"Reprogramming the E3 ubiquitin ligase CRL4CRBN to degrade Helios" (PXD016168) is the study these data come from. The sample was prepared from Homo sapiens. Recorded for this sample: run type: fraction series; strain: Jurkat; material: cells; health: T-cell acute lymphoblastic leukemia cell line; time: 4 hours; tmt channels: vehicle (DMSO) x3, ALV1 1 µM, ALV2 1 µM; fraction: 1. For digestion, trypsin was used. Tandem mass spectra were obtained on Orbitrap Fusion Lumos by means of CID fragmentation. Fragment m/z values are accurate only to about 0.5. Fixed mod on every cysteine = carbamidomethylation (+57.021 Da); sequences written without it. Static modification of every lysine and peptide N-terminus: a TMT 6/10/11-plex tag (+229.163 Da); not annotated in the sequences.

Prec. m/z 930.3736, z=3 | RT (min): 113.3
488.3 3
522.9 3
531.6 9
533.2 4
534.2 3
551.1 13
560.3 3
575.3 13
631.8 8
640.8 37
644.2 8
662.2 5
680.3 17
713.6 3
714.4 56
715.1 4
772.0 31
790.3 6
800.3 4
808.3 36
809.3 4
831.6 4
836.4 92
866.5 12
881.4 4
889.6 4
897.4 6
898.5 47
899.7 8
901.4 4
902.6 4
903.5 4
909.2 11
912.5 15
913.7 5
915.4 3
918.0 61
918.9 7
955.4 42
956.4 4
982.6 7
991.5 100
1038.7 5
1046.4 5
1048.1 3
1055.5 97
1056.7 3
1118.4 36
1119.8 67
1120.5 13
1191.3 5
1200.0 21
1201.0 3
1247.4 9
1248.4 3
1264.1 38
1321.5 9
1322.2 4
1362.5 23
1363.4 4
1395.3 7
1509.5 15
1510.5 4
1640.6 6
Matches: {"EREDESSSMFDEYFQECQDE": "99%"}
Modifications: only the fixed ones
Precursor mass error: +1.2 ppm
Matched intensity: 83%
Cleavages seen: 15 of 19
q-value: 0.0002
Source protein: GPN-loop GTPase 3 (GPN3, Q9UHW5)
Neutral mass: 2788.099 Da
Order taken from the database: E1-E3, D4-S6
Peaks accounted for: 488.3 b6++; 531.6 b7++; 533.2 y4-H2O; 551.1 y4; 575.3 b8++; 631.8 b9-H2O++; 640.8 b9++; 644.2 b3; 662.2 y5-H2O; 680.3 y5; 714.4 b10++; 772.0 b11++; 790.3 y6-H2O; 808.3 y6; 809.3 y6 13C; 836.4 b12++; 909.2 b13-H2O++ or b13-NH3++; 918.0 b13++; 955.4 y7; 956.4 y7 13C; 982.6 b14-H2O++; 991.5 b14++; 1046.4 b15-H2O++; 1055.5 b15++; 1118.4 y8; 1119.8 b16++; 1200.0 b17++; 1247.4 y9; 1248.4 y9 13C; 1264.1 b18++; 1321.5 b19++; 1362.5 y10; 1363.4 y10 13C; 1509.5 y11; 1510.5 y11 13C; 1640.6 y12